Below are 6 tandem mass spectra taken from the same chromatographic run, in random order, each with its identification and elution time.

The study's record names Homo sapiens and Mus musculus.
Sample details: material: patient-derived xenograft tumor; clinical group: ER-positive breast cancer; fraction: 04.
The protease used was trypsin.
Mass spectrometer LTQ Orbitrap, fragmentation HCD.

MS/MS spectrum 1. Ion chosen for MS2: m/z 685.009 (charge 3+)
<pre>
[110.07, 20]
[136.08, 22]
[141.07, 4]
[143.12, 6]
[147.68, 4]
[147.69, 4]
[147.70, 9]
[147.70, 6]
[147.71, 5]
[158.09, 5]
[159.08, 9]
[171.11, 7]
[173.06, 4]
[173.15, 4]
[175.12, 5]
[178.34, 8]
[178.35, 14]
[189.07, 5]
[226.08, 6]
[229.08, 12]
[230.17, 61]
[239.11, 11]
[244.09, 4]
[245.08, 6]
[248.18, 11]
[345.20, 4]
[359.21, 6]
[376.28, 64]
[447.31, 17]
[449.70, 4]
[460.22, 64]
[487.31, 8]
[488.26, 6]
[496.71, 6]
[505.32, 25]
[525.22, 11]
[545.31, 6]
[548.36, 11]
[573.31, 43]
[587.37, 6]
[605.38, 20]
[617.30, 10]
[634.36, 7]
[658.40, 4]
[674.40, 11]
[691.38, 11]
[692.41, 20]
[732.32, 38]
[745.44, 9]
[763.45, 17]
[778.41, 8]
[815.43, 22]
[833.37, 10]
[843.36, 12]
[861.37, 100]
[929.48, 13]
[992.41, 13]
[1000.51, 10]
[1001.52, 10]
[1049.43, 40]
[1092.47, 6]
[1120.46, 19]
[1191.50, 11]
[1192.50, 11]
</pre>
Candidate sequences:
1. (tmt)-EEEDEMGAAVASGTAK(tmt) - 0.99
Fragment ions:
<pre>
[110.07, 20] ?
[136.08, 22] ?
[141.07, 4] internal-AS-H2O
[143.12, 6] internal-AV-CO
[147.68, 4] ?
[147.69, 4] ?
[147.70, 9] ?
[147.70, 6] ?
[147.71, 5] ?
[158.09, 5] ?
[159.08, 9] internal-AS
[171.11, 7] internal-AV
[173.06, 4] ?
[173.15, 4] ?
[175.12, 5] ?
[178.34, 8] ?
[178.35, 14] ?
[189.07, 5] internal-MG
[226.08, 6] ?
[229.08, 12] ?
[230.17, 61] whole tag
[239.11, 11] ?
[244.09, 4] ?
[245.08, 6] internal-ED
[248.18, 11] ?
[345.20, 4] ?
[359.21, 6] b1
[376.28, 64] y1
[447.31, 17] y2
[449.70, 4] ?
[460.22, 64] ?
[487.31, 8] ?
[488.26, 6] b2
[496.71, 6] ?
[505.32, 25] ?
[525.22, 11] ?
[545.31, 6] ?
[548.36, 11] y3
[573.31, 43] ?
[587.37, 6] y4-H2O
[605.38, 20] y4
[617.30, 10] b3
[634.36, 7] ?
[658.40, 4] ?
[674.40, 11] y5-H2O
[691.38, 11] ?
[692.41, 20] y5
[732.32, 38] b4
[745.44, 9] y6-H2O
[763.45, 17] y6
[778.41, 8] ?
[815.43, 22] ?
[833.37, 10] a5
[843.36, 12] b5-H2O
[861.37, 100] b5
[929.48, 13] ?
[992.41, 13] b6
[1000.51, 10] ?
[1001.52, 10] ?
[1049.43, 40] b7
[1092.47, 6] a8
[1120.46, 19] b8
[1191.50, 11] b9
[1192.50, 11] b9 isotope
</pre>
Retention time: 48.5 min

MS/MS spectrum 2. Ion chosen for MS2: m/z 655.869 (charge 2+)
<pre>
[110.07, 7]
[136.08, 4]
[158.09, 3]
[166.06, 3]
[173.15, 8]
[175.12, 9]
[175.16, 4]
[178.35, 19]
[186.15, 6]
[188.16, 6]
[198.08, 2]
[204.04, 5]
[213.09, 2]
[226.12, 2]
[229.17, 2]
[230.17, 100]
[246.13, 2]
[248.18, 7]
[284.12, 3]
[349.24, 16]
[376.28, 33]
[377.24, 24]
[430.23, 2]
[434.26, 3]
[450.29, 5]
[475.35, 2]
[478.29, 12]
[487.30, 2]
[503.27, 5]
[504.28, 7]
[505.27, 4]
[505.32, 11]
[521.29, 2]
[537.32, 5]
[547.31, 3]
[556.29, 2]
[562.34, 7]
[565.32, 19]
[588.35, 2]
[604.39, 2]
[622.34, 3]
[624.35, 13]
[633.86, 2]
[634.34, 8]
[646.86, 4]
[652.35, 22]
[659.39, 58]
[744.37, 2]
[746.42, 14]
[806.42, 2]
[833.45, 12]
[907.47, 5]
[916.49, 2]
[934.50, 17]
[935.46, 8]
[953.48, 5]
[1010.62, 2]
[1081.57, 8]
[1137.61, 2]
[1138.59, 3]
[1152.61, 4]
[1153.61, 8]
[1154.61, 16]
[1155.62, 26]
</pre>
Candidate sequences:
1. (tmt)-FTSSPGEK(tmt) - 0.99
Fragment ions:
<pre>
[110.07, 7] ?
[136.08, 4] ?
[158.09, 3] ?
[166.06, 3] ?
[173.15, 8] ?
[175.12, 9] ?
[175.16, 4] ?
[178.35, 19] ?
[186.15, 6] ?
[188.16, 6] ?
[198.08, 2] ?
[204.04, 5] ?
[213.09, 2] ?
[226.12, 2] ?
[229.17, 2] ?
[230.17, 100] whole tag
[246.13, 2] ?
[248.18, 7] ?
[284.12, 3] internal-PGE
[349.24, 16] a1
[376.28, 33] y1
[377.24, 24] b1
[430.23, 2] ?
[434.26, 3] ?
[450.29, 5] a2
[475.35, 2] ?
[478.29, 12] b2
[487.30, 2] y2-H2O
[503.27, 5] ?
[504.28, 7] ?
[505.27, 4] ?
[505.32, 11] y2
[521.29, 2] ?
[537.32, 5] a3
[547.31, 3] b3-H2O
[556.29, 2] ?
[562.34, 7] y3
[565.32, 19] b3
[588.35, 2] ?
[604.39, 2] ?
[622.34, 3] ?
[624.35, 13] a4
[633.86, 2] ?
[634.34, 8] b4-H2O
[646.86, 4] precursor-H2O++
[652.35, 22] b4
[659.39, 58] y4
[744.37, 2] ?
[746.42, 14] y5
[806.42, 2] b6
[833.45, 12] y6
[907.47, 5] a7
[916.49, 2] y7-H2O
[934.50, 17] y7
[935.46, 8] b7
[953.48, 5] ?
[1010.62, 2] ?
[1081.57, 8] ?
[1137.61, 2] ?
[1138.59, 3] ?
[1152.61, 4] ?
[1153.61, 8] ?
[1154.61, 16] ?
[1155.62, 26] ?
</pre>
Retention time: 39.3 min

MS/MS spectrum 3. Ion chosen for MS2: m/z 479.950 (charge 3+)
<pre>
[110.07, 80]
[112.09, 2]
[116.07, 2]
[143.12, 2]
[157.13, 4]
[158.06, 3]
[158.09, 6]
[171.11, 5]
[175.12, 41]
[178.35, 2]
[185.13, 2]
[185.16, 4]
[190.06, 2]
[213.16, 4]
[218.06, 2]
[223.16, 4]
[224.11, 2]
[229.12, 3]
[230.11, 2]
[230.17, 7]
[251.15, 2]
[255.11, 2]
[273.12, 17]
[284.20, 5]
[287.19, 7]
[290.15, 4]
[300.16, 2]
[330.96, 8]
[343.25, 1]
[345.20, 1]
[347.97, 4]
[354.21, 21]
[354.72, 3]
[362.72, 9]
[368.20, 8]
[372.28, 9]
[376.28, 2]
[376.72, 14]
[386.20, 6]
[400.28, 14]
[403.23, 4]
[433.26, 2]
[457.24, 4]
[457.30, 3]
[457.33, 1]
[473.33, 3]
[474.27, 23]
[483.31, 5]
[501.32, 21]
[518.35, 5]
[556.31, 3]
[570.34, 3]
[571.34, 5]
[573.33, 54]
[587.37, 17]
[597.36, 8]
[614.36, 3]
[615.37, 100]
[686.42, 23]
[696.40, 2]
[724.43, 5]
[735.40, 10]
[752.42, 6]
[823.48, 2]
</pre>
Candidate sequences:
1. (tmt)-GITNHLVAIDR - 0.99
Fragment ions:
<pre>
[110.07, 80] Imm-H
[112.09, 2] Imm-R-NH3
[116.07, 2] ?
[143.12, 2] internal-VA-CO
[157.13, 4] internal-AI-CO
[158.06, 3] ?
[158.09, 6] y1-NH3
[171.11, 5] internal-VA
[175.12, 41] y1
[178.35, 2] ?
[185.13, 2] internal-AI
[185.16, 4] internal-LV-CO
[190.06, 2] ?
[213.16, 4] internal-LV
[218.06, 2] ?
[223.16, 4] internal-HL-CO
[224.11, 2] ?
[229.12, 3] internal-ID
[230.11, 2] ?
[230.17, 7] whole tag
[251.15, 2] internal-HL
[255.11, 2] ?
[273.12, 17] y2-NH3
[284.20, 5] internal-LVA
[287.19, 7] b1
[290.15, 4] y2
[300.16, 2] internal-AID
[330.96, 8] ?
[343.25, 1] ?
[345.20, 1] ?
[347.97, 4] ?
[354.21, 21] ?
[354.72, 3] ?
[362.72, 9] ?
[368.20, 8] b5-NH3++
[372.28, 9] a2
[376.28, 2] ?
[376.72, 14] b5++
[386.20, 6] y3-NH3
[400.28, 14] b2
[403.23, 4] y3
[433.26, 2] b6++
[457.24, 4] y4-NH3
[457.30, 3] ?
[457.33, 1] ?
[473.33, 3] a3
[474.27, 23] y4
[483.31, 5] b3-H2O
[501.32, 21] b3
[518.35, 5] ?
[556.31, 3] y5-NH3
[570.34, 3] ?
[571.34, 5] ?
[573.33, 54] y5
[587.37, 17] a4
[597.36, 8] b4-H2O
[614.36, 3] ?
[615.37, 100] b4
[686.42, 23] y6
[696.40, 2] ?
[724.43, 5] a5
[735.40, 10] b5-NH3
[752.42, 6] b5
[823.48, 2] y7
</pre>
Retention time: 46.0 min

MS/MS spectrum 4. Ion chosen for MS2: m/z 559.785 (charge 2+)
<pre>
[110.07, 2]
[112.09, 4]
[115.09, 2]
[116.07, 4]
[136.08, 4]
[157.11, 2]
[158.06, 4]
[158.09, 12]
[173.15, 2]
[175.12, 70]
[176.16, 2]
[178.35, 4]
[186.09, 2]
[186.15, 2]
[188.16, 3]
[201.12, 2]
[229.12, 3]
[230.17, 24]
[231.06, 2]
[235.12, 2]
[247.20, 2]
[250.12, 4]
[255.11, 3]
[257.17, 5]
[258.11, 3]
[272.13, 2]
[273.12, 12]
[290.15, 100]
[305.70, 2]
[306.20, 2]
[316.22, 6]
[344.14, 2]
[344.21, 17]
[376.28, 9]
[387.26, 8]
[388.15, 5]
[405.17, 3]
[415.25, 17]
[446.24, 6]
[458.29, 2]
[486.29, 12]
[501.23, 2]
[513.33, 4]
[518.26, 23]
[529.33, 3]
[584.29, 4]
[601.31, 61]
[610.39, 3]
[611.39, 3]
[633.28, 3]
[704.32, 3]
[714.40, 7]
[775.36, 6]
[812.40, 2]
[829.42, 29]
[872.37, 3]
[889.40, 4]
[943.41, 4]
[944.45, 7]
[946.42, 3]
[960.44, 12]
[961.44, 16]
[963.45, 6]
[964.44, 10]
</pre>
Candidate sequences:
1. (tmt)-NAADLDDR - 0.99
Fragment ions:
<pre>
[110.07, 2] ?
[112.09, 4] Imm-R-NH3
[115.09, 2] ?
[116.07, 4] ?
[136.08, 4] ?
[157.11, 2] y1-H2O
[158.06, 4] ?
[158.09, 12] y1-NH3
[173.15, 2] ?
[175.12, 70] y1
[176.16, 2] ?
[178.35, 4] ?
[186.09, 2] ?
[186.15, 2] ?
[188.16, 3] ?
[201.12, 2] internal-DL-CO
[229.12, 3] internal-DL
[230.17, 24] whole tag
[231.06, 2] internal-DD
[235.12, 2] ?
[247.20, 2] ?
[250.12, 4] ?
[255.11, 3] ?
[257.17, 5] ?
[258.11, 3] internal-AAD
[272.13, 2] y2-H2O
[273.12, 12] y2-NH3
[290.15, 100] y2
[305.70, 2] ?
[306.20, 2] ?
[316.22, 6] a1
[344.14, 2] internal-DLD
[344.21, 17] b1
[376.28, 9] ?
[387.26, 8] a2
[388.15, 5] y3-NH3
[405.17, 3] y3
[415.25, 17] b2
[446.24, 6] ?
[458.29, 2] a3
[486.29, 12] b3
[501.23, 2] y4-NH3
[513.33, 4] ?
[518.26, 23] y4
[529.33, 3] ?
[584.29, 4] b4-NH3
[601.31, 61] b4
[610.39, 3] ?
[611.39, 3] ?
[633.28, 3] y5
[704.32, 3] y6
[714.40, 7] b5
[775.36, 6] y7
[812.40, 2] b6-NH3
[829.42, 29] b6
[872.37, 3] ?
[889.40, 4] ?
[943.41, 4] ?
[944.45, 7] b7
[946.42, 3] ?
[960.44, 12] ?
[961.44, 16] ?
[963.45, 6] ?
[964.44, 10] ?
</pre>
Retention time: 28.5 min

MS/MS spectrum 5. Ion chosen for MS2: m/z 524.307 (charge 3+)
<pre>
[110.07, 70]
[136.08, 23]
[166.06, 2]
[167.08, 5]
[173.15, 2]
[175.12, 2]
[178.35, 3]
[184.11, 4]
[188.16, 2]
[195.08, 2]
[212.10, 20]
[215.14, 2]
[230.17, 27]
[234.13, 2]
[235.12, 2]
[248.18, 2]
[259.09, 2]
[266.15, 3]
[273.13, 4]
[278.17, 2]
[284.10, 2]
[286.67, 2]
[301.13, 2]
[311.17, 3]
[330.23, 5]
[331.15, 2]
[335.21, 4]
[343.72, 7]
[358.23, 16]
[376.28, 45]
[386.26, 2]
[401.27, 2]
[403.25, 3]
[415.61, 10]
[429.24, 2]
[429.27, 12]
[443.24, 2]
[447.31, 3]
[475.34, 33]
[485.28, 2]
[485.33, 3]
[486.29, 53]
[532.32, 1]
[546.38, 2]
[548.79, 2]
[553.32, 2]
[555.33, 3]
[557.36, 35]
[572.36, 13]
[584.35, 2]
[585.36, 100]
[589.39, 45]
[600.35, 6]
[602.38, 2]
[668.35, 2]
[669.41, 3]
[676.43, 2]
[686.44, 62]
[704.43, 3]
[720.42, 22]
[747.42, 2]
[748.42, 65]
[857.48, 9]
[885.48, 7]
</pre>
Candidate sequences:
1. (tmt)-QAGVYHPNVK(tmt) - 0.99
Fragment ions:
<pre>
[110.07, 70] Imm-H
[136.08, 23] Imm-Y
[166.06, 2] ?
[167.08, 5] ?
[173.15, 2] ?
[175.12, 2] ?
[178.35, 3] ?
[184.11, 4] internal-PN-CO
[188.16, 2] ?
[195.08, 2] ?
[212.10, 20] internal-PN
[215.14, 2] ?
[230.17, 27] whole tag
[234.13, 2] ?
[235.12, 2] internal-HP
[248.18, 2] ?
[259.09, 2] ?
[266.15, 3] ?
[273.13, 4] internal-YH-CO
[278.17, 2] ?
[284.10, 2] ?
[286.67, 2] ?
[301.13, 2] internal-YH
[311.17, 3] internal-PNV
[330.23, 5] a1
[331.15, 2] ?
[335.21, 4] y4-NH3++
[343.72, 7] y4++
[358.23, 16] b1
[376.28, 45] y1
[386.26, 2] ?
[401.27, 2] a2
[403.25, 3] ?
[415.61, 10] ?
[429.24, 2] ?
[429.27, 12] b2
[443.24, 2] b6++
[447.31, 3] ?
[475.34, 33] y2
[485.28, 2] ?
[485.33, 3] ?
[486.29, 53] b3
[532.32, 1] ?
[546.38, 2] ?
[548.79, 2] b8++
[553.32, 2] ?
[555.33, 3] ?
[557.36, 35] a4
[572.36, 13] y3-NH3
[584.35, 2] ?
[585.36, 100] b4
[589.39, 45] y3
[600.35, 6] ?
[602.38, 2] ?
[668.35, 2] ?
[669.41, 3] y4-NH3
[676.43, 2] ?
[686.44, 62] y4
[704.43, 3] ?
[720.42, 22] a5
[747.42, 2] ?
[748.42, 65] b5
[857.48, 9] a6
[885.48, 7] b6
</pre>
Retention time: 33.7 min

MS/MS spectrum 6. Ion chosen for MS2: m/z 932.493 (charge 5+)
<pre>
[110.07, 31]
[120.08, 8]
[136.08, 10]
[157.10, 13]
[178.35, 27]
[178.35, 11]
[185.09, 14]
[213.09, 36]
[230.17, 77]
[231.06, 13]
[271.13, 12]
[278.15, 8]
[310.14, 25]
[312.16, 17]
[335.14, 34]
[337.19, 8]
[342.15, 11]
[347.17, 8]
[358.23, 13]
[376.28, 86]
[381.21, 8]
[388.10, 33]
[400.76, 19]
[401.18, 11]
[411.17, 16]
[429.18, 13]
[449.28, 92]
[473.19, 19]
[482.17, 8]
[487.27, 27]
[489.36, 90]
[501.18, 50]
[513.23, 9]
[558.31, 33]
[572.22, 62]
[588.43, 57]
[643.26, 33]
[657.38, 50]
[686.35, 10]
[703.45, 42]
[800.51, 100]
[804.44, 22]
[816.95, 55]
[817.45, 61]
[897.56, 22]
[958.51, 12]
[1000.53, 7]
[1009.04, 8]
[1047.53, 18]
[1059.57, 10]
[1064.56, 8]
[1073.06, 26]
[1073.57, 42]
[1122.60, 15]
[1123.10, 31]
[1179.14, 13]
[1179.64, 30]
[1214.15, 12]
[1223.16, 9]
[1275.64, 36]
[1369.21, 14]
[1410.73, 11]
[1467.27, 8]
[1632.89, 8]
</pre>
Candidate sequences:
1. (tmt)-QEAVFENLDK(tmt)PGETQVISYEM(ox)LHVTPPM(ox)SPPDVLK(tmt) - 0.99
Fragment ions:
<pre>
[110.07, 31] Imm-H
[120.08, 8] Imm-F
[136.08, 10] Imm-Y
[157.10, 13] internal-SP-CO
[178.35, 27] ?
[178.35, 11] ?
[185.09, 14] internal-SP
[213.09, 36] internal-PD
[230.17, 77] whole tag
[231.06, 13] ?
[271.13, 12] ?
[278.15, 8] ?
[310.14, 25] internal-PPD
[312.16, 17] internal-PDV
[335.14, 34] ?
[337.19, 8] ?
[342.15, 11] internal-PPM(ox)
[347.17, 8] ?
[358.23, 13] b1
[376.28, 86] y1
[381.21, 8] ?
[388.10, 33] ?
[400.76, 19] y5++
[401.18, 11] ?
[411.17, 16] ?
[429.18, 13] internal-PPM(ox)S
[449.28, 92] y6++
[473.19, 19] ?
[482.17, 8] ?
[487.27, 27] b2
[489.36, 90] y2
[501.18, 50] ?
[513.23, 9] internal-PGETQ
[558.31, 33] b3
[572.22, 62] ?
[588.43, 57] y3
[643.26, 33] ?
[657.38, 50] b4
[686.35, 10] ?
[703.45, 42] y4
[800.51, 100] y5
[804.44, 22] b5
[816.95, 55] b10++
[817.45, 61] b10++ isotope
[897.56, 22] y6
[958.51, 12] b13++
[1000.53, 7] b14-NH3++
[1009.04, 8] b14++
[1047.53, 18] b7
[1059.57, 10] ?
[1064.56, 8] b15-NH3++
[1073.06, 26] b15++
[1073.57, 42] b15++ isotope
[1122.60, 15] b16++
[1123.10, 31] b16++ isotope
[1179.14, 13] b17++
[1179.64, 30] b17++ isotope
[1214.15, 12] b18-NH3++
[1223.16, 9] ?
[1275.64, 36] b9
[1369.21, 14] ?
[1410.73, 11] ?
[1467.27, 8] ?
[1632.89, 8] b10
</pre>
Retention time: 88.8 min